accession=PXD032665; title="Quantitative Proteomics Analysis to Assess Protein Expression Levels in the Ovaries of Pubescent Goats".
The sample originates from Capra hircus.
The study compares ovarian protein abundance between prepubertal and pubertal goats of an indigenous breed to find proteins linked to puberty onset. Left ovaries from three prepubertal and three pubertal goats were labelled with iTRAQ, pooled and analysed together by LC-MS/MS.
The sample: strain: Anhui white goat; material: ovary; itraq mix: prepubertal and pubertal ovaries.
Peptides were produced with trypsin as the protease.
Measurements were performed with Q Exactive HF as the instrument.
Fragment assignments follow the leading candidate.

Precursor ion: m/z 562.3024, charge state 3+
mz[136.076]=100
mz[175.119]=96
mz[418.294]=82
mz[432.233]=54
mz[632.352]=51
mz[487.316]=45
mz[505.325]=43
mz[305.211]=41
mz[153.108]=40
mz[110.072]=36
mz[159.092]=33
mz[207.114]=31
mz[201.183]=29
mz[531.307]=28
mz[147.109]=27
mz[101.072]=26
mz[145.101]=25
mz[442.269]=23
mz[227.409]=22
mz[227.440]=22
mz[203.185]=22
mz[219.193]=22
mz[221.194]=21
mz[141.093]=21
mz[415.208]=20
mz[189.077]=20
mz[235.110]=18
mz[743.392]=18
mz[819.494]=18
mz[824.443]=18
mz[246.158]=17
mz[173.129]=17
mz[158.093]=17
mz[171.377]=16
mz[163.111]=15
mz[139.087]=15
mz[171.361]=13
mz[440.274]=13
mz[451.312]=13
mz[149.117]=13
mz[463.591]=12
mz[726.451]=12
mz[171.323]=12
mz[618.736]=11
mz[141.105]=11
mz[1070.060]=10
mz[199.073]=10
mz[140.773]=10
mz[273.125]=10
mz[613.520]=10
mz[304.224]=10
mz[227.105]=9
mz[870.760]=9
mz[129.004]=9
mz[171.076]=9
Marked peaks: [(175.119, "y1"), (246.158, "y2"), (432.233, "y3"), (531.307, "y4"), (632.352, "y5"), (418.294, "b1"), (505.325, "b2"), (824.443, "b5"), (158.093, "y1-NH3"), (415.208, "y3-NH3"), (743.392, "y6-NH3"), (487.316, "b2-H2O"), (101.072, "imm(Q)"), (159.092, "imm(W)"), (305.211, "whole tag")]
Putative peptide: (+304.21)-LSFGDTQTVWAR
Chance of being right: 0.99
Next best: -
Molecular formula: C69[13C]7H117N20[15N]O22 | Error: -2.0 ppm | Backbone bonds with an ion: 8 of 11 | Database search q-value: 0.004 | Residues the ladder does not order: F3-D5, T6-Q7